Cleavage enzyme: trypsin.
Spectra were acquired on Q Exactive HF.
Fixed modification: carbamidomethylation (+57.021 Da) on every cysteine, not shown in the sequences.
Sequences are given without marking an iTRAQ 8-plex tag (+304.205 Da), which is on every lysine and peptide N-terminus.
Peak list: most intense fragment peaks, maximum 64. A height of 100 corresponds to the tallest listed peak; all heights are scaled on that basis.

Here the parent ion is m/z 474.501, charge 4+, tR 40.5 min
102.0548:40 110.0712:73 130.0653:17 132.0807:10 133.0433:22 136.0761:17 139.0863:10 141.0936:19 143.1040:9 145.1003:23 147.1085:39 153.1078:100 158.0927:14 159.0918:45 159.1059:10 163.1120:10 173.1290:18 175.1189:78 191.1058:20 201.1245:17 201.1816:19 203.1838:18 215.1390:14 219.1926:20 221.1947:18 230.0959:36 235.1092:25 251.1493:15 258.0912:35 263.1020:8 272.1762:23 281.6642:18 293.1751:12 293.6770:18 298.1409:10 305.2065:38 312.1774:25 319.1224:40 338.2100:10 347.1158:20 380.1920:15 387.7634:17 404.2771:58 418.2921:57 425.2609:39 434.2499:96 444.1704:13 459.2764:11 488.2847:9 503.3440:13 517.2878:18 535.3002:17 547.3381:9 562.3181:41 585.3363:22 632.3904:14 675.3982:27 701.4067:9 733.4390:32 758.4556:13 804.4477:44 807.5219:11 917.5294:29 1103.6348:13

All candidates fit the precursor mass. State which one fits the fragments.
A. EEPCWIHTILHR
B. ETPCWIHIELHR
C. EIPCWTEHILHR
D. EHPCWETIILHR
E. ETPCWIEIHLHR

Candidate E.

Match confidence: 0.99
Peak identities: {"175.12": "y1+", "312.18": "y2+", "425.26": "y3+", "562.32": "y4+", "281.66": "y4++", "675.40": "y5+", "338.21": "y5++", "804.45": "y6+", "917.53": "y7+", "459.28": "y7++", "434.25": "b1+", "535.30": "b2+", "158.09": "y1-NH3+", "517.29": "b2-H2O+", "380.19": "internal-EIH", "444.17": "internal-PCW", "102.05": "E immonium", "110.07": "H immonium", "133.04": "C(cam) immonium", "159.09": "W immonium"}